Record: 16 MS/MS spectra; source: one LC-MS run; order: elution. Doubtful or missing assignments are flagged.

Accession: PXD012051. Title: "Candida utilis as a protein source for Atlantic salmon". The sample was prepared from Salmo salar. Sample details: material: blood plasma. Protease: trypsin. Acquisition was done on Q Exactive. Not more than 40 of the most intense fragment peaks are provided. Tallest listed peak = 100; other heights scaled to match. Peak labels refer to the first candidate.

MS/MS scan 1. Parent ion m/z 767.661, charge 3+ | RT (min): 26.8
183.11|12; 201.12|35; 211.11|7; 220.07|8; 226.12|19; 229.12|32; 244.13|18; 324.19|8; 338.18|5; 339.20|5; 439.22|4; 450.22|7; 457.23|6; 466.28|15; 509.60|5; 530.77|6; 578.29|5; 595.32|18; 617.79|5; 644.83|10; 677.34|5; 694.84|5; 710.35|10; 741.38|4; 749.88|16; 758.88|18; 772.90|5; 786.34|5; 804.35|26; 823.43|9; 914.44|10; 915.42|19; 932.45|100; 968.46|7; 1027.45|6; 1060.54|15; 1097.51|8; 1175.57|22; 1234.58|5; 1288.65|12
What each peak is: 220.07 -> a2 | 450.22 -> y4 | 578.29 -> y5 | 617.79 -> y11++ | 677.34 -> y6 | 968.46 -> y9 | 1027.45 -> y18++ | 1097.51 -> y10 | 1234.58 -> y11
Ranking:
1. C(cam)SDNTMTEKHEGSFVQSSEK: high, 90%
PTMs: carbamidomethylation on C1
Organism: Salmo salar
Observed mass: 2299.961 Da

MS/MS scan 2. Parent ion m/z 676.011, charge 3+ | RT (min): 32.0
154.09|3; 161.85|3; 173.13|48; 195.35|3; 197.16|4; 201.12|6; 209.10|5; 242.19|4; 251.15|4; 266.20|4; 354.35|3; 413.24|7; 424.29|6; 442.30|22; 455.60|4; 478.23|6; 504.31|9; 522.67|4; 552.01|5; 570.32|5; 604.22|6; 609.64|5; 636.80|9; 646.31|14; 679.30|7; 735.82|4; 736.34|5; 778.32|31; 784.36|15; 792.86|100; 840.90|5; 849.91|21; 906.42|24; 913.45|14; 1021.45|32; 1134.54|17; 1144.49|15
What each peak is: 173.13 -> a2 | 201.12 -> b2 | 242.19 -> int IK | 251.15 -> int HL | 424.29 -> b4-H2O | 442.30 -> b4 | 478.23 -> y4 | 679.30 -> int PSEHLD | 735.82 -> y13-NH3++ | 778.32 -> y7 | 792.86 -> y14++ | 840.90 -> y15-NH3++ | 906.42 -> y8 | 913.45 -> y16++ | 1021.45 -> y9 | 1134.54 -> y10
Ranking:
1. SIKLPSEHLDKGNEESSR: high, 90%
PTMs: none
Organism: Salmo salar
Observed mass: 2025.011 Da

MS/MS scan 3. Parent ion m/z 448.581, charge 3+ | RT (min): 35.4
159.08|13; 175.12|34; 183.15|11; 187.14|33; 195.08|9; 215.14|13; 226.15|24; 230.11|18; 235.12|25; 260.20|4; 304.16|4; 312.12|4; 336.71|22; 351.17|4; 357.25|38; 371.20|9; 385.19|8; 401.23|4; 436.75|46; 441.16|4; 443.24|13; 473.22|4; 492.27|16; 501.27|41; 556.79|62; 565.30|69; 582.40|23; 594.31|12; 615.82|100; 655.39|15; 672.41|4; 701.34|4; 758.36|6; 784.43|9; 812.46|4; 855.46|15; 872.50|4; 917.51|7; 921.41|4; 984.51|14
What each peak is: 175.12 -> y1 | 187.14 -> a2 | 215.14 -> b2 | 230.11 -> int TQ | 304.16 -> y2 | 336.71 -> y5++ | 401.23 -> y6++ | 436.75 -> y7++ | 443.24 -> y3-NH3 | 492.27 -> y8-H2O++ | 501.27 -> y8++ | 556.79 -> y9-NH3++ | 565.30 -> y9++ | 615.82 -> y10++ | 655.39 -> y5-NH3 | 672.41 -> y5 | 784.43 -> y6-NH3 | 855.46 -> y7-NH3 | 872.50 -> y7 | 984.51 -> y8-NH3
Ranking:
1. ITQEAEVLRER: very high, 99%
PTMs: none
Observed mass: 1342.721 Da
Probably mixed in: VGEPHTHLDGYPKPLK, 4+, precursor 447.74. Ions: 260.20 -> y2 | 357.25 -> y3 | 582.40 -> y5 | 758.36 -> b7 | 917.51 -> y8

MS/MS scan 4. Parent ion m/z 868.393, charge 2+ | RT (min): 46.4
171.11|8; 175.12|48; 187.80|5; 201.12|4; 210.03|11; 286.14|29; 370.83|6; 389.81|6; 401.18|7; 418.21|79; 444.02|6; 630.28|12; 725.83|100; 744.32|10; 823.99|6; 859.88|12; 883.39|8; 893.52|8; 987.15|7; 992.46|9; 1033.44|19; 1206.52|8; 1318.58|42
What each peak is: 171.11 -> b2 | 175.12 -> y1 | 286.14 -> b3 | 401.18 -> y3-NH3 | 418.21 -> y3 | 630.28 -> y5 | 725.83 -> y11++ | 744.32 -> y6 | 859.88 -> p-NH3++ | 992.46 -> b8 | 1318.58 -> b11
Ranking:
1. GLDLNYC(cam)RNPDNER: high, 90%
PTMs: carbamidomethylation on C7
Organism: Salmo salar
Observed mass: 1734.771 Da

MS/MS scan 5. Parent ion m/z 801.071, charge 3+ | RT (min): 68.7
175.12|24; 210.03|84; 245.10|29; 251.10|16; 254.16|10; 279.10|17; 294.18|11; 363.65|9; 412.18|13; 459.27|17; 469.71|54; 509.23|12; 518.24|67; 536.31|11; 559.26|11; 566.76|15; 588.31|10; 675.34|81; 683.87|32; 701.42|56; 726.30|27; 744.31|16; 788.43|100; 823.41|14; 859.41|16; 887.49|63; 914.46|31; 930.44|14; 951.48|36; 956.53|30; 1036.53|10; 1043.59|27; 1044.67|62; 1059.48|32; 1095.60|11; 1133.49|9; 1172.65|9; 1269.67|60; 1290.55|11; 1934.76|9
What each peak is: 175.12 -> y1 | 254.16 -> int PR | 363.65 -> b6-H2O++ | 412.18 -> b7-H2O++ | 459.27 -> y5 | 469.71 -> b8++ | 509.23 -> b9-H2O++ | 518.24 -> b9++ | 566.76 -> b10++ | 588.31 -> y6 | 675.34 -> y7 | 683.87 -> y14++ | 726.30 -> b6-H2O | 744.31 -> b6 | 788.43 -> y8 | 887.49 -> y9 | 1043.59 -> y11 | 1269.67 -> y13
Ranking:
1. ENSC(cam)PRPPPPPEGVVISEVGGAR: very high, 99%
PTMs: carbamidomethylation on C4
Organism: Salmo salar
Observed mass: 2400.191 Da

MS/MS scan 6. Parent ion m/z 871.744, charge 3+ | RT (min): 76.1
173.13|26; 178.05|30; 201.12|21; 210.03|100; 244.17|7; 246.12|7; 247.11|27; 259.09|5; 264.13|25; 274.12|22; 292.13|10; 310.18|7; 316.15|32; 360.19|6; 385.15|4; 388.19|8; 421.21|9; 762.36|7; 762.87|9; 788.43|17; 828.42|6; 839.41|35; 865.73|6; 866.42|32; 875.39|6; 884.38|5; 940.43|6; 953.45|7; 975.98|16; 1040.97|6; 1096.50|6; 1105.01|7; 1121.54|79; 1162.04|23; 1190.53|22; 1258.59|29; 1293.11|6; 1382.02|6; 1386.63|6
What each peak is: 264.13 -> a2 | 274.12 -> b2-H2O | 292.13 -> b2 | 388.19 -> b3-NH3 | 762.36 -> y13++ | 762.87 -> y13++ 13C | 839.41 -> y7 | 865.73 -> p-H2O+++ | 875.39 -> y15-NH3++ | 940.43 -> y16++ | 953.45 -> y8 | 975.98 -> y17++ | 1096.50 -> y19-NH3++ | 1105.01 -> y19++ | 1121.54 -> y10 | 1258.59 -> y11
Ranking:
1. QYIEEALQDHQHPANPFTTMSR: high, 90%
PTMs: none
Organism: Salmo salar
Observed mass: 2612.210 Da

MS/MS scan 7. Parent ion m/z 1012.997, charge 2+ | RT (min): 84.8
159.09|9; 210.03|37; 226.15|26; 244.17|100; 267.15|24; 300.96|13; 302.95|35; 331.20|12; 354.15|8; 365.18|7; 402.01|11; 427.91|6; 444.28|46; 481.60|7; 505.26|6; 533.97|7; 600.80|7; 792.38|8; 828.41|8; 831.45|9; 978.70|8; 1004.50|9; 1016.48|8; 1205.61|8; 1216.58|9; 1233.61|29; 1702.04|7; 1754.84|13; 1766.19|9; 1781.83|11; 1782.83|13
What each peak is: 159.09 -> imm W | 226.15 -> y2-H2O | 244.17 -> y2 | 331.20 -> y3 | 505.26 -> y5 | 792.38 -> y7 | 828.41 -> b8 | 1004.50 -> p-NH3++ | 1205.61 -> a11 | 1216.58 -> b11-NH3 | 1233.61 -> b11 | 1781.83 -> b16 | 1782.83 -> b16 13C
Ranking:
1. GRVTGWGNLYETWSSSPK: high, 90%
PTMs: none
Organism: Salmo salar
Observed mass: 2023.979 Da

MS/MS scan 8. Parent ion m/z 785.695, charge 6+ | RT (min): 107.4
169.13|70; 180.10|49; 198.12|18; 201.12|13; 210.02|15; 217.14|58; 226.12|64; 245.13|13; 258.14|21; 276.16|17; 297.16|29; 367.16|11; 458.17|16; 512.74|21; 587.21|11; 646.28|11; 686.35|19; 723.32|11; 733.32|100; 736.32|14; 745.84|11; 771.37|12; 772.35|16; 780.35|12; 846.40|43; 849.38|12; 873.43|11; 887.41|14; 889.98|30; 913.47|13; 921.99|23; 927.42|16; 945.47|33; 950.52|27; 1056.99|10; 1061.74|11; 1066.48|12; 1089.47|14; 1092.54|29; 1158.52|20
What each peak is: 217.14 -> a2 | 245.13 -> b2 | 258.14 -> y2-H2O | 276.16 -> y2 | 297.16 -> int PQA | 367.16 -> y6++ | 458.17 -> int PC(cam)AE | 587.21 -> int PC(cam)AEE | 646.28 -> int PQASFD | 733.32 -> y6 | 846.40 -> y7 | 945.47 -> y8 | 1089.47 -> y18++ | 1092.54 -> y9
Ranking:
1. IMPQASFDQLHM(ox)VSETVHDVLHAC(cam)C(cam)KDEQGHFVLPC(cam)AEEK: low, 55%
2. anything else: low, 45%
Observed mass: 4708.126 Da

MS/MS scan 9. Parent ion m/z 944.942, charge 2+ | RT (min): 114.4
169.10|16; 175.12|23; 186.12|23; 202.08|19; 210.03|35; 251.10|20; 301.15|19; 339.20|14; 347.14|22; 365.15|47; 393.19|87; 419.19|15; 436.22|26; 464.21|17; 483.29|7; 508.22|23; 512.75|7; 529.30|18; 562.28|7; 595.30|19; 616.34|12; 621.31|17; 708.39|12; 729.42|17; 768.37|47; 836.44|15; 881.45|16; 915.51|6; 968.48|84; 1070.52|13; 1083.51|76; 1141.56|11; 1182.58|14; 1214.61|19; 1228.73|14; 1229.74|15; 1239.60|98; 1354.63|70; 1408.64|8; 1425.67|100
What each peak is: 175.12 -> y1 | 202.08 -> int SN | 251.10 -> b2 | 301.15 -> int SNV | 347.14 -> b3-H2O | 365.15 -> b3 | 393.19 -> y3 | 436.22 -> a4 | 464.21 -> b4 | 508.22 -> y4 | 621.31 -> y5 | 768.37 -> y6 | 881.45 -> y7 | 968.48 -> y8 | 1083.51 -> y9 | 1182.58 -> y10 | 1239.60 -> y11 | 1354.63 -> y12 | 1408.64 -> y13-NH3 | 1425.67 -> y13
Ranking:
1. YSNVADGVDSIFIDSMR: very high, 99%
PTMs: none
Organism: Salmo salar
Observed mass: 1887.869 Da

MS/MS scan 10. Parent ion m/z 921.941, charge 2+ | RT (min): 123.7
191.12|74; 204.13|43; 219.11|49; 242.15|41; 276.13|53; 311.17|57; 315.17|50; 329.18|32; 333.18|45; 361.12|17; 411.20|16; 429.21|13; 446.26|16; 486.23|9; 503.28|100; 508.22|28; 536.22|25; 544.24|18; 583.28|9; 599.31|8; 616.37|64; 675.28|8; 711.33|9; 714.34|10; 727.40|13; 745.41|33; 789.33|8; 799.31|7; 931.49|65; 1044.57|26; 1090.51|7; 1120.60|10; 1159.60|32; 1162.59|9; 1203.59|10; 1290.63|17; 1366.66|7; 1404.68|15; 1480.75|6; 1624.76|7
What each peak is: 191.12 -> a2 | 204.13 -> y2 | 219.11 -> b2 | 276.13 -> b3 | 315.17 -> y3-H2O | 333.18 -> y3 | 361.12 -> int NMD | 411.20 -> int IWE-H2O | 429.21 -> int IWE | 446.26 -> y4 | 486.23 -> int WEIG | 503.28 -> y5 | 536.22 -> b5-NH3 | 544.24 -> int DIWE | 616.37 -> y6 | 727.40 -> y7-H2O | 745.41 -> y7 | 799.31 -> b7 | 931.49 -> y8 | 1044.57 -> y9 | 1159.60 -> y10 | 1290.63 -> y11 | 1404.68 -> y12 | 1624.76 -> y14
Ranking:
1. AFGYNMDIWEIGIEGK: very high, 99%
PTMs: none
Organism: Salmo salar
Observed mass: 1841.867 Da

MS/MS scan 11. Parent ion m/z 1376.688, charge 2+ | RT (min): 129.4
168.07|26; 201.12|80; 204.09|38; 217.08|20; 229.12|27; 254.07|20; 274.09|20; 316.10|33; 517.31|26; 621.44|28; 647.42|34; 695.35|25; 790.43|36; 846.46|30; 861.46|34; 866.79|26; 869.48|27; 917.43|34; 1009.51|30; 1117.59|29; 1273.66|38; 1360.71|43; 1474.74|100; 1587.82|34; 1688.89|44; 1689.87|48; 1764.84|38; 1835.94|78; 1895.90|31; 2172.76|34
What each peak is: 201.12 -> a2 | 229.12 -> b2 | 517.31 -> y5 | 790.43 -> y7 | 861.46 -> y8 | 917.43 -> b8 | 1117.59 -> y10 | 1273.66 -> y12 | 1360.71 -> y13 | 1474.74 -> y14 | 1587.82 -> y15 | 1688.89 -> y16 | 1835.94 -> y17
Ranking:
1. IDLQNDFAFTLNSGVQQASWTGLAR: high, 90%
PTMs: none
Organism: Salmo salar
Observed mass: 2751.361 Da

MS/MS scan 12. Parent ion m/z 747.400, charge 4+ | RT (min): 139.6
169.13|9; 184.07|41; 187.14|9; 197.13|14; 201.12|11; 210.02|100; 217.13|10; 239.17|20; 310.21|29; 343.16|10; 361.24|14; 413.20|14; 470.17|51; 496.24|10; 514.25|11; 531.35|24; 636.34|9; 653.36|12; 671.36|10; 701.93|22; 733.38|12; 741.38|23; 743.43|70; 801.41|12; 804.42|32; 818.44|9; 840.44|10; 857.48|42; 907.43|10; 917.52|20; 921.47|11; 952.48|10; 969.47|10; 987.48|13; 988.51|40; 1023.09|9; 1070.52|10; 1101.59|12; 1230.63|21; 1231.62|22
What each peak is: 310.21 -> int LVP | 343.16 -> int NVE | 361.24 -> y3 | 413.20 -> int PVTD | 514.25 -> int PVTDT | 531.35 -> y5 | 743.43 -> y7 | 801.41 -> b8-NH3 | 818.44 -> b8 | 840.44 -> y8-NH3 | 857.48 -> y8 | 917.52 -> b9 | 988.51 -> y9 | 1101.59 -> y10 | 1230.63 -> y11
Ranking:
1. VFSLNSGLVPVTDTINVEIMNPDGITLK: high, 90%
PTMs: none
Organism: Salmo salar
Observed mass: 2985.571 Da

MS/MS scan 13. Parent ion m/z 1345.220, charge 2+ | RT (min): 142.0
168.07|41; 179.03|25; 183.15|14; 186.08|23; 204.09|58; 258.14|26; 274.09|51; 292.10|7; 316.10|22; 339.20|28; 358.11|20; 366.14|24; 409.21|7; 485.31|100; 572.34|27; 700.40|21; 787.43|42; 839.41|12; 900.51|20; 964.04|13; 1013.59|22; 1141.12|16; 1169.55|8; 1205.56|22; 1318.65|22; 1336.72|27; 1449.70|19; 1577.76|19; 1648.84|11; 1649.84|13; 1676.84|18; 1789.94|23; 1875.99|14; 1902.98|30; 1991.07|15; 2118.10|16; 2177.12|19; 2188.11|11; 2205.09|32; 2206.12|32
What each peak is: 258.14 -> y2-NH3 | 339.20 -> int PLQ | 409.21 -> b4 | 485.31 -> y4 | 572.34 -> y5 | 700.40 -> y7 | 787.43 -> y8 | 900.51 -> y9 | 1013.59 -> y10 | 1141.12 -> y21++ | 1205.56 -> b11 | 1318.65 -> b12 | 1336.72 -> p-NH3++ | 1449.70 -> b13 | 1577.76 -> b14 | 1648.84 -> a15 | 1649.84 -> a15 13C | 1676.84 -> b15 | 1789.94 -> b16 | 1902.98 -> b17 | 2118.10 -> b20 | 2177.12 -> a21 | 2188.11 -> b21-NH3 | 2205.09 -> b21
Ranking:
1. (pyro)-QTPVPEEGREVLMQVILSGASPLQK: low, 45%
2. (pyro)-QTPVPEEGREVLMQVLLSGASPLQK: low, 45%
Mass alone cannot separate the I and L versions.
Observed mass: 2688.425 Da

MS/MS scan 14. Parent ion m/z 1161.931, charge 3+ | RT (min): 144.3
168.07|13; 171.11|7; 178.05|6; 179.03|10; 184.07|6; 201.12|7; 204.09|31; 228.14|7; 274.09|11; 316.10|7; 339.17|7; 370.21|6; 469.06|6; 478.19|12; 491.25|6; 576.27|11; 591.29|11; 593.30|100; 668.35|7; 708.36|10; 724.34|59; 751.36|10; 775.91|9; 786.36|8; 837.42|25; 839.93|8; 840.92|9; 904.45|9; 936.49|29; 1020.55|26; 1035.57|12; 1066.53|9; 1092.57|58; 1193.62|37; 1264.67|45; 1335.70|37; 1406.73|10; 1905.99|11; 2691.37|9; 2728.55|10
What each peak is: 171.11 -> b2 | 201.12 -> int SL | 228.14 -> int AGV | 576.27 -> y5-NH3 | 593.30 -> y5 | 668.35 -> b13++ | 724.34 -> y6 | 837.42 -> y7 | 839.93 -> b16++ | 936.49 -> y8 | 1020.55 -> b10 | 1035.57 -> y9 | 1066.53 -> b22-NH3++ | 1092.57 -> y10 | 1193.62 -> y11 | 1264.67 -> y12 | 1335.70 -> b13 | 1406.73 -> y14 | 1905.99 -> b19
Ranking:
1. VAVSEVVHQASLDVDEAGVTAAAATGVVLMPFSSR: high, 90%
PTMs: none
Organism: Salmo salar
Observed mass: 3482.771 Da

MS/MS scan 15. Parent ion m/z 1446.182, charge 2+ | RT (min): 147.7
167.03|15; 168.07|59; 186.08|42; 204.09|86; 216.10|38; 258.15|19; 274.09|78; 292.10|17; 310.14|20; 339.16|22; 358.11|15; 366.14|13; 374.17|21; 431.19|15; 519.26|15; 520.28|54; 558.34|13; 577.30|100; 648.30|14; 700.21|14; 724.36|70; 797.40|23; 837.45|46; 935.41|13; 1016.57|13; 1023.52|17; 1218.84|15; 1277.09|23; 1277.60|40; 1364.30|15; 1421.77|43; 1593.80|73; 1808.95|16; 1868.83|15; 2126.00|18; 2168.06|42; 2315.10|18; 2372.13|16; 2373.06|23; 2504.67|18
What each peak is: 258.15 -> y2-H2O | 339.16 -> b3 | 374.17 -> int PFE | 431.19 -> int GPFE | 519.26 -> b5-H2O | 520.28 -> y4 | 577.30 -> y5 | 648.30 -> b6-H2O | 724.36 -> y6 | 797.40 -> y13++ | 837.45 -> y7 | 935.41 -> b9-H2O | 1023.52 -> y8 | 1277.09 -> y22++ | 1421.77 -> y11 | 1593.80 -> y13 | 1868.83 -> b17 | 2315.10 -> b20 | 2372.13 -> b21
Ranking:
1. (pyro)-QLNPTETGEMVDGDRLEWLFGPFEK: high, 90%
PTMs: cyclisation to pyroglutamate on the N-terminus
Organism: Salmo salar
Observed mass: 2890.349 Da

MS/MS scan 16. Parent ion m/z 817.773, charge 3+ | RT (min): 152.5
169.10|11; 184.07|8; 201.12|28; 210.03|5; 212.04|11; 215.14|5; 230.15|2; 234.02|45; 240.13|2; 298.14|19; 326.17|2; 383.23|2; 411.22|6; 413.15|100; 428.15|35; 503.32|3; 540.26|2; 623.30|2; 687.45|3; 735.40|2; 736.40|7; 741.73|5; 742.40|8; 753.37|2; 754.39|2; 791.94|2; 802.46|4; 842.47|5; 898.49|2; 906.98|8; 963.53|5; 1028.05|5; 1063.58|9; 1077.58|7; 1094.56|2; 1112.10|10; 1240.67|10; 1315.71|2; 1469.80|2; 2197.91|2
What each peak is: 201.12 -> a2 | 298.14 -> int PAE | 326.17 -> b3 | 411.22 -> int IPAE | 503.32 -> y4 | 540.26 -> int PAEIE | 687.45 -> y6 | 735.40 -> y12++ | 741.73 -> y19+++ | 791.94 -> y13++ | 802.46 -> y7 | 842.47 -> y14++ | 898.49 -> y15-NH3++ | 906.98 -> y15++ | 963.53 -> y16++ | 1028.05 -> y17++ | 1063.58 -> y18++ | 1077.58 -> y9 | 1094.56 -> b19-H2O++ | 1112.10 -> y19++ | 1240.67 -> y10 | 1469.80 -> y12
Ranking:
1. DIPAEIETLTKYFQDAIEKVK: very high, 99%
PTMs: none
Organism: Salmo salar
Observed mass: 2450.297 Da